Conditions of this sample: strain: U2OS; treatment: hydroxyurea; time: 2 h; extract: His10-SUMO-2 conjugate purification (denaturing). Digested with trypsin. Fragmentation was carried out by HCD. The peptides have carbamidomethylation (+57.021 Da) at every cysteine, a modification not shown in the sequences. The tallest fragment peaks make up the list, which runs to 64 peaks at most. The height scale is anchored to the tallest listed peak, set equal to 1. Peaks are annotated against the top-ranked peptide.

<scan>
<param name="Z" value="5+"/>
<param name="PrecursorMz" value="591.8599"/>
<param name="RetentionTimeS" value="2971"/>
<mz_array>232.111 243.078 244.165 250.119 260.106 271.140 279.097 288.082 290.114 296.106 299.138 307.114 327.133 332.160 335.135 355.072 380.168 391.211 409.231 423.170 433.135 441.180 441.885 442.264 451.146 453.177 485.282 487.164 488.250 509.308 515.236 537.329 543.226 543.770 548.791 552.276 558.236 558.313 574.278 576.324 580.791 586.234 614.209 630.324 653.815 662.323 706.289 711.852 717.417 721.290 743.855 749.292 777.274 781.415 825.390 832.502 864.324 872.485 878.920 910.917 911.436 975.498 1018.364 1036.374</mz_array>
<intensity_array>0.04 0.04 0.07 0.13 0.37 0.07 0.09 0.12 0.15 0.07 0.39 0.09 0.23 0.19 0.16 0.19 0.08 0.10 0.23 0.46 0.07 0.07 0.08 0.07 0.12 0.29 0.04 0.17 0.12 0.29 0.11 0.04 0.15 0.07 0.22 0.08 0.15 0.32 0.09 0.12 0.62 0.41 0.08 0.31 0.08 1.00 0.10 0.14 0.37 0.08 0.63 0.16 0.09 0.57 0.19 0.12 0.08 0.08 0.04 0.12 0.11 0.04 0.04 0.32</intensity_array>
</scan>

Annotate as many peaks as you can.
409.231: y3 +PHR; 537.329: y4 +K; 781.415: y6 +PM(ox); 391.211: y6++; 975.498: y8 +GH; 488.250: y8++; 552.276: y9++ +Q; 580.791: y10++ +G; 662.323: y11++ +Y; 441.885: y11+++; 743.855: y12++ +Y; 825.390: y13++ +Y; 910.917: y15++ +GN; 260.106: b2 +VC; 423.170: b3 +Y; 586.234: b4 +Y; 749.292: b5 +Y; 864.324: b6 +D; 1036.374: b8 +GD; 717.417: y6-CH4SO; 543.770: y9-NH3++; 548.791: y10-CH4SO++; 630.324: y11-CH4SO++; 653.815: y11-NH3++; 711.852: y12-CH4SO++; 878.920: y15-CH4SO++; 1018.364: b8-H2O; 232.111: a2; 558.236: a4; 271.140: internal VGN; 279.097: internal YD; 288.082: internal DGD; 299.138: internal YY-CO; 327.133: internal YY; 335.135: internal GNY; 380.168: internal GQGH; 441.180: internal NYY; 451.146: internal YDGD; 487.164: internal CYY

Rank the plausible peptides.
#1 VCYYYDGDVGNYYYGQGHPM(ox)KPHR | very high, 99%

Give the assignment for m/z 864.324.
Assignment for m/z 864.324: b6, i.e. the first 6 residues (VCYYYD), charge 1+.

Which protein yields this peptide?
Histone deacetylase 1 (HDAC1, Q13547), residues 11 to 34.

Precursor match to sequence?
m/z calculated: 591.8581. Resulting error: +3.1 ppm.